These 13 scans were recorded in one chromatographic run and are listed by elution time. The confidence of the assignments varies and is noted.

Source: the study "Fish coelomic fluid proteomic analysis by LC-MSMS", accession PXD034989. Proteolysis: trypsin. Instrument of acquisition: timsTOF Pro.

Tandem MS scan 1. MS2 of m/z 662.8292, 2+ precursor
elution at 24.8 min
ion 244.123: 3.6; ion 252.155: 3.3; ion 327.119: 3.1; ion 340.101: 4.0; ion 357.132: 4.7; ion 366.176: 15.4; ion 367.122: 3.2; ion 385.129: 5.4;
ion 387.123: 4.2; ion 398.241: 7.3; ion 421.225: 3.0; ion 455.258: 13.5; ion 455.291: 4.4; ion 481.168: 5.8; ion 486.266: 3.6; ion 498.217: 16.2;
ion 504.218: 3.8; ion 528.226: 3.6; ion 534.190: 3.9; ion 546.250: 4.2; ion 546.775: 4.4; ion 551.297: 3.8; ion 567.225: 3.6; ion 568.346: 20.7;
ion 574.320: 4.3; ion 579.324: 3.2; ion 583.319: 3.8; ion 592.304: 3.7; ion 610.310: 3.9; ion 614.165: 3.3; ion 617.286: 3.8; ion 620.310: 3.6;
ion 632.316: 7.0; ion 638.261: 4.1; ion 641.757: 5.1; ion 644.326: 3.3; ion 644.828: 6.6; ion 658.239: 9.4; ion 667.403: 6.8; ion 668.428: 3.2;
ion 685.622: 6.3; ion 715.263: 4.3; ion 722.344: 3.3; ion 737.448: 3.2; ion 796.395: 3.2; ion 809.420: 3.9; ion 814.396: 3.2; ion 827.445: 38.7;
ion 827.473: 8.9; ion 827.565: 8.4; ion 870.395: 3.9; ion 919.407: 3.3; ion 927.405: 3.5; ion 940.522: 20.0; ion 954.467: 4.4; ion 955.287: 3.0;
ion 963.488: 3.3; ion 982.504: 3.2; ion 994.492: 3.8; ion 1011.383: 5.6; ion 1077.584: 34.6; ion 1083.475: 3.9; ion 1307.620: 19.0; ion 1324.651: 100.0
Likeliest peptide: C[Carbamidomethyl]SHLC[Carbamidomethyl]VLGPGPK, very strong, 99%
Precursor error: +0.8 ppm | Observed mass: 1323.644 Da | Order not shown by the fragments: C1-S2, P9-K12
Fragment assignments: parent (1324.651); y8 (827.445); y10 (1077.584); y6 (568.346); y9 (940.522); b4 (498.217); y5 (455.258); b5 (658.239); y4 (398.241); y7 (667.403); b3 (385.129); a3 (357.132); b7 (870.395); b8 (927.405); b3-18 (367.122)

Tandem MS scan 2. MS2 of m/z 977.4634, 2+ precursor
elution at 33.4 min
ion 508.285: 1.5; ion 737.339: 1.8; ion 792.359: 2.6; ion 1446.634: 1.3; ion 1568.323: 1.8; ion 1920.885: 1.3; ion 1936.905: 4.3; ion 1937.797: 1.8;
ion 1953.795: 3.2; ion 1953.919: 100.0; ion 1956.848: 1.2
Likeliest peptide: IGSIHSGPPEQNPC[Carbamidomethyl]FTGR, weak, 60% / none of these, weak, 40%
Observed mass: 1952.912 Da
Fragment assignments: parent (1953.919); y14^2 (792.359); y6 (737.339); b5 (508.285); y13 (1446.634)

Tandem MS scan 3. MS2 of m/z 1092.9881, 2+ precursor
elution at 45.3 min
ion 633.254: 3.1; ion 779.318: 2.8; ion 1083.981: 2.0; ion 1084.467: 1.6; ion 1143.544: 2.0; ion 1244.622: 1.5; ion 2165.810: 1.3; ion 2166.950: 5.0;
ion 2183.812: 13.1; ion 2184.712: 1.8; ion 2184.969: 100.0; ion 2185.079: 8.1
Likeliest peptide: DGTYNVEYTPYEEGPHSVK, weak, 60% / none of these, weak, 40%
Observed mass: 2183.962 Da
Fragment assignments: parent (2184.969); b6-17 (633.254); b7 (779.318); parent-18^2 (1083.981); parent-17^2 (1084.467)

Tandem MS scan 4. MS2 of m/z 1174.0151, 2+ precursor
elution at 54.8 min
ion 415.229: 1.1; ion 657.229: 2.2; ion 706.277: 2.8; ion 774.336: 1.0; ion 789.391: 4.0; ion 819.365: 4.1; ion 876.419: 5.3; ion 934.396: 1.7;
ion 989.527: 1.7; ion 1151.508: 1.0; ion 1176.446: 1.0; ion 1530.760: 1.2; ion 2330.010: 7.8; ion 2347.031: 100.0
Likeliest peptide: YENGNQIDYTC[Carbamidomethyl]ISPYNGPGGK, strong, 90%
Precursor error: -2.8 ppm | Observed mass: 2346.016 Da | Order not shown by the fragments: Y1-Q6, Y9-I12, P14-N16, G17-K21
Fragment assignments: parent (2347.031); y9 (876.419); b7 (819.365); y8 (789.391); b6 (706.277); b8 (934.396); y5 (415.229)

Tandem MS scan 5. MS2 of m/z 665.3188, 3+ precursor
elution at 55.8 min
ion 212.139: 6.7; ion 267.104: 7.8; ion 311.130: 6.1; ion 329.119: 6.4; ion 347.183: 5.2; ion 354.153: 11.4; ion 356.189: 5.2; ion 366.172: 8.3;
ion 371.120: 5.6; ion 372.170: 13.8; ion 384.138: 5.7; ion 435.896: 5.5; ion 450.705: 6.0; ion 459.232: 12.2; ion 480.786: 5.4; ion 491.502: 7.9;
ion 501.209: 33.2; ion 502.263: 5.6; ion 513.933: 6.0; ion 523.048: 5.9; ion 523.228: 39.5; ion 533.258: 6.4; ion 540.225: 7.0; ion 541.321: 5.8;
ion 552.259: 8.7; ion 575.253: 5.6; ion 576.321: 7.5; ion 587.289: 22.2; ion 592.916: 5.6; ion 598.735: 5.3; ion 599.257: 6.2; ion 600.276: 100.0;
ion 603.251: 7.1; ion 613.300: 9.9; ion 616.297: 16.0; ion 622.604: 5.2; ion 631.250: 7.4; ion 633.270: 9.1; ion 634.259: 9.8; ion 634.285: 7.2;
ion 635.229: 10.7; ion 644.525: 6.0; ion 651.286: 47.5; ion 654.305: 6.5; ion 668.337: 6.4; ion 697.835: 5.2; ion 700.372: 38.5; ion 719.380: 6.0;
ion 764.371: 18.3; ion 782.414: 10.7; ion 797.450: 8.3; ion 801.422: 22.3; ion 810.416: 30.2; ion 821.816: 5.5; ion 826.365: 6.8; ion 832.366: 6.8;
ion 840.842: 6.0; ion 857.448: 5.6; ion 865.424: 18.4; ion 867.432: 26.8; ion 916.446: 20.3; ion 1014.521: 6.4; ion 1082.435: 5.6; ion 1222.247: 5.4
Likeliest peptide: AYHEVPLGFDTLQNSM[Oxidation]R, very strong, 99%
Precursor error: -0.9 ppm | Observed mass: 1992.935 Da | Order not shown by the fragments: A1-Y2, P6-L7, F9-D10, N14-R17
Fragment assignments: b5 (600.276); y5 (651.286); y4 (523.228); y6-64 (700.372); b4 (501.209); b7 (810.416); b8 (867.432); y7-64 (801.422); y15^3 (587.289); y8-64 (916.446); y7 (865.424); y6 (764.371); b3 (372.170); y4-64 (459.232); b3-18 (354.153); a7 (782.414); y5-17 (634.259); y5-18 (633.270); y12^2 (697.835)

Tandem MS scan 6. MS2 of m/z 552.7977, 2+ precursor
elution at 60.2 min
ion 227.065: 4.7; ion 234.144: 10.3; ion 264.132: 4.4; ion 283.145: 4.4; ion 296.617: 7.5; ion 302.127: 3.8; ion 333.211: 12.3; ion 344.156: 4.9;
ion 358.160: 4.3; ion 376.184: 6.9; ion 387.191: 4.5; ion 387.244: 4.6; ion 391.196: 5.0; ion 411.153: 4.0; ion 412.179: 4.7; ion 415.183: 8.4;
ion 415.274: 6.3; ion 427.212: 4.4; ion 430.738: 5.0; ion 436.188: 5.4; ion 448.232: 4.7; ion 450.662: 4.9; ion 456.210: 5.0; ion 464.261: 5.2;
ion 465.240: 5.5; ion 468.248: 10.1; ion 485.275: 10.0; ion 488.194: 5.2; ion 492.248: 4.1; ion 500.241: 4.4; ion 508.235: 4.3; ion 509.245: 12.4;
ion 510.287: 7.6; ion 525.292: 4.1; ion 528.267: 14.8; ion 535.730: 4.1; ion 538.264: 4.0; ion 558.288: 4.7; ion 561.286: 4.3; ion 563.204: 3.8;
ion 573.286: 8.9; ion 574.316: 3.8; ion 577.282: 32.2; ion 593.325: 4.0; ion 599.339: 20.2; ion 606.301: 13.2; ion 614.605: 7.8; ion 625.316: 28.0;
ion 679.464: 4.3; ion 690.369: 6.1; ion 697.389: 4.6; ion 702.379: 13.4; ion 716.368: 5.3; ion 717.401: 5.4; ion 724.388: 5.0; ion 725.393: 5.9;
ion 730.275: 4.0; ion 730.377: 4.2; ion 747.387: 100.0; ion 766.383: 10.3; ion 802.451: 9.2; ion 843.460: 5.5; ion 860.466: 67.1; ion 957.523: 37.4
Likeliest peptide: FPLGLEDVSK, very strong, 99%
Precursor error: -4.9 ppm | Observed mass: 1103.581 Da | Order not shown by the fragments: S9-K10
Fragment assignments: y7 (747.387); y8 (860.466); y9 (957.523); y5 (577.282); int PLGLED (625.316); y3 (333.211); y2 (234.144); int GLED (415.183); int PLGLE (510.287); y6 (690.369); y8^2 (430.738); y4 (448.232); int LED (358.160)

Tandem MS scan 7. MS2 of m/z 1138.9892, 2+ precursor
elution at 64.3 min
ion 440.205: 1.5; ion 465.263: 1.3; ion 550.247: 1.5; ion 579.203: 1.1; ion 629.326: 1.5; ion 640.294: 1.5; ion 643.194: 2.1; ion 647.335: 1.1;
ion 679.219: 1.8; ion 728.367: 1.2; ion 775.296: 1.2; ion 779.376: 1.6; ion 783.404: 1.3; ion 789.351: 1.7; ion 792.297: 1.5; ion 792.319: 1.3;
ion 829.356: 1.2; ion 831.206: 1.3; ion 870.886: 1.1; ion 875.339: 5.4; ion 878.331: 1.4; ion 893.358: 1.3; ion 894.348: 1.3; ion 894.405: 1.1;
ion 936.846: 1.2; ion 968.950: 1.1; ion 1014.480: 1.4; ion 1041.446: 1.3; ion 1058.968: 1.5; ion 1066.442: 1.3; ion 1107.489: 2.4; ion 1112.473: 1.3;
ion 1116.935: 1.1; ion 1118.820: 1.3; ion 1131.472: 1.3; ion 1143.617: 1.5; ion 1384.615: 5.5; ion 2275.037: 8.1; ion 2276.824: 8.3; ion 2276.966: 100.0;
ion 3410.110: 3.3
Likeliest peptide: EGEESM[Oxidation]LTPDTQC[Carbamidomethyl]GEGFFVK, weak, 60% / none of these, weak, 40%
Observed mass: 2275.964 Da
Fragment assignments: parent (2276.966); y12 (1384.615); b8-18 (875.339); b6 (679.219); y7 (783.404); b7 (792.319); b8 (893.358); b8-64 (829.356)

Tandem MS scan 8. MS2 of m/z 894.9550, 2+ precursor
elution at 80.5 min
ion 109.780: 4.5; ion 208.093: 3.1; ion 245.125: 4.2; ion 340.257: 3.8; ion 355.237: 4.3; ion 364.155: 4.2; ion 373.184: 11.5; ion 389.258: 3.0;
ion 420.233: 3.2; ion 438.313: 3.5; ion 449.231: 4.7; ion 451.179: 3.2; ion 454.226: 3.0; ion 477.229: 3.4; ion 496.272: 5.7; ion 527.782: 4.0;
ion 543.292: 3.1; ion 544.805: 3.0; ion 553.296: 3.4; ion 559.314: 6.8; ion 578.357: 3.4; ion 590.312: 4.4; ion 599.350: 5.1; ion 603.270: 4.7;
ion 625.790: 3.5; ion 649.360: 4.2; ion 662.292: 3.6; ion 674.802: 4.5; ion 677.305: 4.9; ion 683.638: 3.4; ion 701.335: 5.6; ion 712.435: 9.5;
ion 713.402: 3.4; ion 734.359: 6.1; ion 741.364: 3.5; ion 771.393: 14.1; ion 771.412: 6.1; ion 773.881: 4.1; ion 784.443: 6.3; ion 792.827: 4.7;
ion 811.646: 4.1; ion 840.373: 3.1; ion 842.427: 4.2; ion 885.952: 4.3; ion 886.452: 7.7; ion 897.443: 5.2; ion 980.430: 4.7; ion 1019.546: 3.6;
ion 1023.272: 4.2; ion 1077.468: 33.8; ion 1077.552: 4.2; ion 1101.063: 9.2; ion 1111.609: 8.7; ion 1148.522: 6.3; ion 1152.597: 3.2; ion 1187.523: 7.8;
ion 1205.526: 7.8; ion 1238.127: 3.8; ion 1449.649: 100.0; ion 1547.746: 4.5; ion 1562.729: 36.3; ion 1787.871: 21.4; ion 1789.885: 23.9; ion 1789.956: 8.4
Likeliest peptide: LLLPFQPEMDGC[Carbamidomethyl]IQK, strong, 90%
Precursor error: +0.2 ppm | Observed mass: 1787.895 Da | Order not shown by the fragments: P4-F5, E8-K15
Fragment assignments: y12 (1449.649); y13 (1562.729); y9 (1077.468); int PFQ (373.184); b6 (712.435); y10-18 (1187.523); y10 (1205.526); parent-17^2 (886.452); y10^2 (603.270); y8 (980.430); parent-18^2 (885.952); b3 (340.257)

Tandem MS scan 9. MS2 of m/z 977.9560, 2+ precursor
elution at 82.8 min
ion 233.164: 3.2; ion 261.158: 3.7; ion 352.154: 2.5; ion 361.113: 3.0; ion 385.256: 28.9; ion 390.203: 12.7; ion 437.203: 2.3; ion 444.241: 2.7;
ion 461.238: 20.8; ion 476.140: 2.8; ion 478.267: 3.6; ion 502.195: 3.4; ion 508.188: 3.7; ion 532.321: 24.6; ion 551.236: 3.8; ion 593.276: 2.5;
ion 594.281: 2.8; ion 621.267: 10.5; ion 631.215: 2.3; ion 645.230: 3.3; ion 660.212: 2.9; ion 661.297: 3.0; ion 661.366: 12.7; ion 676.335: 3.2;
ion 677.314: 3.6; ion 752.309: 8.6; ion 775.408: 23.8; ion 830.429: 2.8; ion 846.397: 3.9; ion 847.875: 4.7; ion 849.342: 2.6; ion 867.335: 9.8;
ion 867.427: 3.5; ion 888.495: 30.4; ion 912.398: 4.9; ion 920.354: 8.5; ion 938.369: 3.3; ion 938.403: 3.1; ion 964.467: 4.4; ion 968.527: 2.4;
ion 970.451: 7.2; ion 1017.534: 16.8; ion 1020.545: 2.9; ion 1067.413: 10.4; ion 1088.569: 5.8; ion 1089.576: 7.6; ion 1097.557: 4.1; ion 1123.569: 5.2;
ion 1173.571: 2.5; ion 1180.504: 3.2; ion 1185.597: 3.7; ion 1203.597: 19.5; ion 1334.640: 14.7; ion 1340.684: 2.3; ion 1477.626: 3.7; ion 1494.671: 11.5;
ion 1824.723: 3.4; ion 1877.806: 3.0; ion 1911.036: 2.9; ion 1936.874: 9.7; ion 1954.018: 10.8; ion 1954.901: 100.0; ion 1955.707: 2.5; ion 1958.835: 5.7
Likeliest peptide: FIEAC[Carbamidomethyl]MDAELNEFPLR, very strong, 99%
Precursor error: +0.5 ppm | Observed mass: 1953.897 Da | Order not shown by the fragments: F1-I2, P14-R16
Fragment assignments: parent (1954.901); y7 (888.495); y3 (385.256); y4 (532.321); y6 (775.408); b4 (461.238); y10 (1203.597); y8 (1017.534); y11 (1334.640); b3 (390.203); y5 (661.366); y12 (1494.671); b5 (621.267); b9 (1067.413); b7 (867.335); b6 (752.309); b8-18 (920.354); y9 M+1 (1089.576); y9 (1088.569); y14^2 (847.875); y12-17 (1477.626); b2 (261.158); y10-18 (1185.597); b8 (938.369); a2 (233.164); b10 (1180.504); int EAC[Carbamidomethyl] (361.113); a5 (593.276)

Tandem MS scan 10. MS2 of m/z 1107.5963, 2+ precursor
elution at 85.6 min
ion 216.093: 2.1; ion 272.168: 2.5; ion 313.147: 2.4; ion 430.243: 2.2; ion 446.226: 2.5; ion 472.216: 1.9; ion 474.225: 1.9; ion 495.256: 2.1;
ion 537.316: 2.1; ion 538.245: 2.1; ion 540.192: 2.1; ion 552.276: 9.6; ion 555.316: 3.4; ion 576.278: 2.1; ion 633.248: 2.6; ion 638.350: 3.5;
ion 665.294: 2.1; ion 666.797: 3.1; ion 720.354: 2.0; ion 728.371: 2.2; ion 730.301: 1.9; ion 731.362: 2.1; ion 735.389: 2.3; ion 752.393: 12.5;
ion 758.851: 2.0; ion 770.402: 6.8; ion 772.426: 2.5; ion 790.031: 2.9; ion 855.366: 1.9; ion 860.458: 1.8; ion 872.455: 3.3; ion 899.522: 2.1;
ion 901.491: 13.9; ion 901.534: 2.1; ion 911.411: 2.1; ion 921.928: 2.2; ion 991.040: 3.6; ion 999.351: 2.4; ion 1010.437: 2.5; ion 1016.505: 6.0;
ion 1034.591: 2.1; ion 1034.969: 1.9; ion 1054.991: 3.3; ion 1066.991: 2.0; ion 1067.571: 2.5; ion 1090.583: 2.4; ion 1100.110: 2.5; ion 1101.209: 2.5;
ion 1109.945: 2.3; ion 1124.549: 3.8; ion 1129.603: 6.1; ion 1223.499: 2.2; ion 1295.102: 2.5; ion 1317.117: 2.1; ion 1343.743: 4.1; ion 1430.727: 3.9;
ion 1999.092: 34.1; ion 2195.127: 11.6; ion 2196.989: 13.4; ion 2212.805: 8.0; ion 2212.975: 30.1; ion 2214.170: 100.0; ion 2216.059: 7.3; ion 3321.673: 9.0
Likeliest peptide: SQPVSATVTTLIDGPTQMIVR, strong, 90%
Precursor error: +2.5 ppm | Observed mass: 2213.178 Da | Order not shown by the fragments: S1-Q2, V4-T7, T10-L11, G14-R21
Fragment assignments: parent (2214.170); y19 (1999.092); y8 (901.491); b8-18 (752.393); b6-18 (552.276); b8 (770.402); y10 (1129.603); y9 (1016.505); y12 (1343.743); y19-18^2 (991.040); int PVSATV (555.316); y14^2 (772.426); b11-18 (1067.571); b3 (313.147)

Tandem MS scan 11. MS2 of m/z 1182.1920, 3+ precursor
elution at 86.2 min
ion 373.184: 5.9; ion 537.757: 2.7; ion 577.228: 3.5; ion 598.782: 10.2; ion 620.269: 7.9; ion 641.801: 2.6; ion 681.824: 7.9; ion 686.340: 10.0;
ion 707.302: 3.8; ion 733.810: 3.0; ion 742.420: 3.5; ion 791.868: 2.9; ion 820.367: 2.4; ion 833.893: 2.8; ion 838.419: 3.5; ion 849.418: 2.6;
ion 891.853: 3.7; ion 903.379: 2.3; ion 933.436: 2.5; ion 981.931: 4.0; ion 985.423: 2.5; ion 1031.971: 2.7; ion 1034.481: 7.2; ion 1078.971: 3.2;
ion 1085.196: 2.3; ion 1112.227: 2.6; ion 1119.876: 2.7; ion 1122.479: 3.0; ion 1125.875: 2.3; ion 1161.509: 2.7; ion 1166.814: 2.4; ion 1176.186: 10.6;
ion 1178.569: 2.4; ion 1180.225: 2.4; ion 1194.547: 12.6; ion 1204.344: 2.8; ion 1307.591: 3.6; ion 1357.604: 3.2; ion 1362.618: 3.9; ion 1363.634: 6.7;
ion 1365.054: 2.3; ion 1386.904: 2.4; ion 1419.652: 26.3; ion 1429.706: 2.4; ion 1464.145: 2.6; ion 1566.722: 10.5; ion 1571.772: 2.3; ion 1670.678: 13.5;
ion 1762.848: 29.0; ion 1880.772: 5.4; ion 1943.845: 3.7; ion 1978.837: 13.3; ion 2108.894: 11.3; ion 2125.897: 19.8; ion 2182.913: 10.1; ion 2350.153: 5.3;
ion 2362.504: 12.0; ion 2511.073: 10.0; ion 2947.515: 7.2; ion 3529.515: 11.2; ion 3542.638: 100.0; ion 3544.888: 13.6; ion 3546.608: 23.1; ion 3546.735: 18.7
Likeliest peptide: TTGC[Carbamidomethyl]SLSEVVDM[Oxidation]DAEGNPVFGPAPGSDAFAAAMEK, strong, 90%
Precursor error: +1.7 ppm | Observed mass: 3543.554 Da | Order not shown by the fragments: T1-L6, E8-V10, D11-A14, E15-N17, P18-V19, P22-A23, P24-D27, A28-K35
Fragment assignments: y18 (1762.848); y15 (1419.652); b20 (2125.897); b19 (1978.837); y12 (1194.547); b20-17 (2108.894); parent-18^3 (1176.186); y16 (1566.722); b21 (2182.913); y25 (2511.073); y14^2 (681.824); b6 (620.269); b10 (1034.481); int FGPA (373.184); y14 (1362.618); b7 (707.302); y8 (838.419); y21^2 (1031.971)

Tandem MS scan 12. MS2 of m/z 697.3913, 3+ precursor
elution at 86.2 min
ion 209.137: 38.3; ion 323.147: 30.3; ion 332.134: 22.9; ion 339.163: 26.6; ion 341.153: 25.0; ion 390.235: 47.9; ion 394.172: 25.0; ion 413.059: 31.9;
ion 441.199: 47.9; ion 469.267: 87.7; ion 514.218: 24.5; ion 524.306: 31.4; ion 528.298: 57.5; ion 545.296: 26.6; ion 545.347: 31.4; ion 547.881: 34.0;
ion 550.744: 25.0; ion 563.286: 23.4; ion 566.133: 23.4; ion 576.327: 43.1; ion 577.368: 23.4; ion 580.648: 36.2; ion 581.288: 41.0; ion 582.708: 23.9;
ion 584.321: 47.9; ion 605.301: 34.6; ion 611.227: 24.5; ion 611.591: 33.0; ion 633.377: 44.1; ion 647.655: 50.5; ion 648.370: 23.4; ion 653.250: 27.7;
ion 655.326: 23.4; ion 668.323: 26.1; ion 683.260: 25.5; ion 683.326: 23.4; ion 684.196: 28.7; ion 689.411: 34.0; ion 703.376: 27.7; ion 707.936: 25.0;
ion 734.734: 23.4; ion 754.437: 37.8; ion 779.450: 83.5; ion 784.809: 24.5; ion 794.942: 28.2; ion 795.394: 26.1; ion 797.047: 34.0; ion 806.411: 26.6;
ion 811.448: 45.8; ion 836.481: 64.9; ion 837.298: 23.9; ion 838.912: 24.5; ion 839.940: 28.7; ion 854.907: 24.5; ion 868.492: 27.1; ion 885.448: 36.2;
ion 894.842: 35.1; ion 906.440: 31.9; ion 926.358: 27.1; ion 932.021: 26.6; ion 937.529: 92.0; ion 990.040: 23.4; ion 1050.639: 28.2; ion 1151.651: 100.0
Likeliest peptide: INIQDEILTLTGPHSIIGR, strong, 90%
Precursor error: -0.5 ppm | Observed mass: 2089.152 Da | Order not shown by the fragments: I1-N2, I3-Q4, D5-E6, T9-L10, P13-H14, S15-R19
Fragment assignments: y11 (1151.651); y9 (937.529); y9^2 (469.267); y7 (779.450); y8 (836.481); y7^2 (390.235); y15^2 (811.448); y11^2 (576.327); y13^2 (689.411); y5 (545.347); y17^2 (932.021)

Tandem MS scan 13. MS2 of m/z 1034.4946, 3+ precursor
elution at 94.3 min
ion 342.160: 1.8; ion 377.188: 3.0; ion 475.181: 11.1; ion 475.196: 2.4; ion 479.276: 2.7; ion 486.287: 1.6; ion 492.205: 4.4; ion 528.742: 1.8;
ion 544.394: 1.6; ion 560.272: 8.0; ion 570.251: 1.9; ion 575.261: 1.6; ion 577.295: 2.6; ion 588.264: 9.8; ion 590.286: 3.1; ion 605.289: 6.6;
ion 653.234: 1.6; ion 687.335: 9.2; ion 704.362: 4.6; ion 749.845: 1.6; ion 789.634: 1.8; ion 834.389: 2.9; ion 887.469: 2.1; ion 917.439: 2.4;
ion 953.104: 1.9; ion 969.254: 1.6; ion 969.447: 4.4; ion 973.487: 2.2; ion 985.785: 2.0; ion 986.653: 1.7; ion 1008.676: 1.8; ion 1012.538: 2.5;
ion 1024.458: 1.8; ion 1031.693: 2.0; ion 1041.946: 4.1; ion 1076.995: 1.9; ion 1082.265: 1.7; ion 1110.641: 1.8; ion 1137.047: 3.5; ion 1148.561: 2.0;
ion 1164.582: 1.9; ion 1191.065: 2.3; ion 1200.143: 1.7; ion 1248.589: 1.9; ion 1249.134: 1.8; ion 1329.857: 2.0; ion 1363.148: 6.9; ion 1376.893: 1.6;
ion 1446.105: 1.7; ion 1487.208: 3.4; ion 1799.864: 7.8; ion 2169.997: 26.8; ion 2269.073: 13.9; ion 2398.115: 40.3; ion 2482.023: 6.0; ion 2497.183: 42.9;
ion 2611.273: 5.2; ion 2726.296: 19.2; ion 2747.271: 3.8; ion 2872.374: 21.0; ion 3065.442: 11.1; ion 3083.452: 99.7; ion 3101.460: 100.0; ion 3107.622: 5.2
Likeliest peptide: QTFDIVEVFSHPDFSTSNYDNDIALVK, strong, 90%
Precursor error: -1.5 ppm | Observed mass: 3100.462 Da | Order not shown by the fragments: F9-S17, N18-Y19, D20-K27
Fragment assignments: parent (3101.460); y22 (2497.183); y21 (2398.115); y19 (2169.997); y25 (2872.374); y20 (2269.073); b4-17 (475.181); b5-17 (588.264); b6-17 (687.335); y24^2 (1363.148); b5 (605.289); b6 (704.362); b4 (492.205); b17^2 (969.447); y26^2 (1487.208); b3 (377.188); a5 (577.295); y21-17^2 (1191.065); y8 (887.469); b10-18 (1148.561); y19-17^2 (1076.995); y10 (1164.582); b13-17^2 (749.845)